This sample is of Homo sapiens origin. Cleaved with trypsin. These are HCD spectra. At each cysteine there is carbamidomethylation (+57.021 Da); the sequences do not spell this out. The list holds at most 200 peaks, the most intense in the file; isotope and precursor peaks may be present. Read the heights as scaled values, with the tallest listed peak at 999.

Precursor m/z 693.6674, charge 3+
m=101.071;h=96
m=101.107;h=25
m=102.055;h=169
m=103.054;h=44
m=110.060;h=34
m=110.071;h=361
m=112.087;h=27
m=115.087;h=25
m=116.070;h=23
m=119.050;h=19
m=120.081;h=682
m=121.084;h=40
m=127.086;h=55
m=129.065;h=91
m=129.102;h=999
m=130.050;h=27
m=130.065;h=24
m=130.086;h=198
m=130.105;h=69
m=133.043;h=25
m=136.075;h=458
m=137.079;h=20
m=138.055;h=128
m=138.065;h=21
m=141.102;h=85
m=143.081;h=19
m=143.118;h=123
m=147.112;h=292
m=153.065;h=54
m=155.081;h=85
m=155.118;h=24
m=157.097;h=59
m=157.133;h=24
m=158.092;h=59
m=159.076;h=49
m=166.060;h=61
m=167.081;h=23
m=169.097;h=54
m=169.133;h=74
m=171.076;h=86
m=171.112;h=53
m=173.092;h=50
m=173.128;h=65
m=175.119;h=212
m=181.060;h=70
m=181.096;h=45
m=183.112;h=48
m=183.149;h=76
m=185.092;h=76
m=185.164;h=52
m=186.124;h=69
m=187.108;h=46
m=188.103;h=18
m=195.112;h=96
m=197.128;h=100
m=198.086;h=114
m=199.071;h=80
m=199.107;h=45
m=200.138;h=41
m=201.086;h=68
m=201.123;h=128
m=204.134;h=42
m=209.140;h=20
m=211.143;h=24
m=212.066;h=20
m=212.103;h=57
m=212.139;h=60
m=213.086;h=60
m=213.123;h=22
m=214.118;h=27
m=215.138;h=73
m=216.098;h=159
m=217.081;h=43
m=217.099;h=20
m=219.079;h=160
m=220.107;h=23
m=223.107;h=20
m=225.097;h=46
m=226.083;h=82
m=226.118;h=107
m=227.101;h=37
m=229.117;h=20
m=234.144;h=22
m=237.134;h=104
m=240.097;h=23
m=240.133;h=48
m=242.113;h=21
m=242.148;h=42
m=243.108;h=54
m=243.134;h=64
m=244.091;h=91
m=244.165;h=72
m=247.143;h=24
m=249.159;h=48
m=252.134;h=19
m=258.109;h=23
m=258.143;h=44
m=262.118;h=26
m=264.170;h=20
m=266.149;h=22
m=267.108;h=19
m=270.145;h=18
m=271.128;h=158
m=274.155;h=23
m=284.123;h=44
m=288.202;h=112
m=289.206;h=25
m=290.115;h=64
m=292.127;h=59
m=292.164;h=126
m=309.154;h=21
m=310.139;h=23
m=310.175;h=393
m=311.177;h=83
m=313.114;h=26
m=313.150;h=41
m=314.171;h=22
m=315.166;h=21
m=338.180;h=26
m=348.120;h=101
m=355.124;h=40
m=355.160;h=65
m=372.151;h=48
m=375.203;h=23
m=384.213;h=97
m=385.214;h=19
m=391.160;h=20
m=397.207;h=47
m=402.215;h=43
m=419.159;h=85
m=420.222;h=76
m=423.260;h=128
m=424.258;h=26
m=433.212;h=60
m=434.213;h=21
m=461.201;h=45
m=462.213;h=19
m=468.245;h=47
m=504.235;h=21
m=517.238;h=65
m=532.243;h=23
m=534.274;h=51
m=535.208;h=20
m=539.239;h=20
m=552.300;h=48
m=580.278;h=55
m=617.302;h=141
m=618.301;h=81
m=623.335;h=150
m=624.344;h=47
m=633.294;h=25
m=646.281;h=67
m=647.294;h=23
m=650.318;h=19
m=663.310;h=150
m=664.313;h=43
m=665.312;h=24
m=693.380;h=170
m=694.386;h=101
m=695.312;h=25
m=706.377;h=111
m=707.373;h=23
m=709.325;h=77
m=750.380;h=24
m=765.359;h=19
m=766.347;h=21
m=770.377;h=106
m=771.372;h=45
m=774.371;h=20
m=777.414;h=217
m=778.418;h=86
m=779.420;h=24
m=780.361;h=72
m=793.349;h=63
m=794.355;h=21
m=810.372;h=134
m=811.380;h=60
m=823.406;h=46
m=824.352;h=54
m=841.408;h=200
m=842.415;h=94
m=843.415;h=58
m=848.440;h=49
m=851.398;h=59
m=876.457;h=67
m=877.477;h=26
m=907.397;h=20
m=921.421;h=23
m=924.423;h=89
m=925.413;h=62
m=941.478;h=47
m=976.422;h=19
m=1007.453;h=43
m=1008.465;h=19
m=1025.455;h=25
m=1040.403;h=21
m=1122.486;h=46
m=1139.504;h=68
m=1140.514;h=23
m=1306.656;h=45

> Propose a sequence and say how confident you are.
#1 KYQNEFNTNVAM[+15.9949]AEIYK: near certain, 99%

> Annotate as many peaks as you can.
101.07 immonium Q; 101.11 a1; 102.06 immonium E; 120.08 immonium F; 121.08 immonium F iso1; 129.10 y1-H2O; 130.09 y1-NH3; 136.08 immonium Y; 137.08 immonium Y iso1; 147.11 y1; 264.17 a2; 274.16 b2-H2O; 290.12 int AM[+15.9949]A; 292.16 b2; 310.18 y2; 311.18 y2 iso1; 314.17 int AEI; 315.17 int TNV; 348.12 int M[+15.9949]AE; 372.15 int QNE; 391.16 int NEF; 402.22 b3-H2O; 419.16 int AM[+15.9949]AE; 420.22 b3; 423.26 y3; 461.20 int M[+15.9949]AEI; 504.24 b8-H2O++; 517.24 b4-NH3; 534.27 b4; 552.30 y4; 623.34 y5; 624.34 y5 iso1; 646.28 b5-NH3; 663.31 b5; 664.31 b5 iso1; 665.31 b5 iso2; 706.38 y6-CH4SO; 770.38 y6; 777.41 y7-CH4SO; 778.42 y7-CH4SO iso1; 779.42 y7-CH4SO iso2; 793.35 b6-NH3; 794.36 b6-NH3 iso1; 810.37 b6; 811.38 b6 iso1; 823.41 y7-H2O; 841.41 y7; 842.42 y7 iso1; 843.42 y7 iso2; 907.40 b7-NH3; 924.42 b7; 1007.45 b8-H2O; 1008.47 b8-H2O iso1; 1025.46 b8; 1122.49 b9-NH3; 1139.50 b9; 1140.51 b9 iso1

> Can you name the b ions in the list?
b2, b3, b4, b5, b6, b7, b8 and b9.

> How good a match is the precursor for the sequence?
The deviation from the calculated m/z of 693.6666 is +1.2 ppm.